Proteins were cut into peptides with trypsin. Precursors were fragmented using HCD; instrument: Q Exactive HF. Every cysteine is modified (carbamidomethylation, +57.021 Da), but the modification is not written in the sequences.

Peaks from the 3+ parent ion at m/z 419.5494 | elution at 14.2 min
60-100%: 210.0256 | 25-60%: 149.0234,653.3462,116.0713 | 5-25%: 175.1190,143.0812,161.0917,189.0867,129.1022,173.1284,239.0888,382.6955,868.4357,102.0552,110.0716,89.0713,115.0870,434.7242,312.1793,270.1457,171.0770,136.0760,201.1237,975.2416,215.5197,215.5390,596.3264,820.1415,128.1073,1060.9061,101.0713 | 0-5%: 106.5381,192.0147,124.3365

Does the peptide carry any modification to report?
Nope.

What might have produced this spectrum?
  STVTSQGGQVHR (confidence 0.99)

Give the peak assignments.
175.1190 → y1 +R
312.1793 → y2 +H
596.3264 → y5 +GQV
653.3462 → y6 +G
868.4357 → y8 +SQ
434.7242 → y8(2+)
189.0867 → b2 +ST
382.6955 → y7-NH3(2+)
171.0770 → b2-H2O
270.1457 → b3-H2O
161.0917 → a2
101.0713 → Imm-Q
110.0716 → Imm-H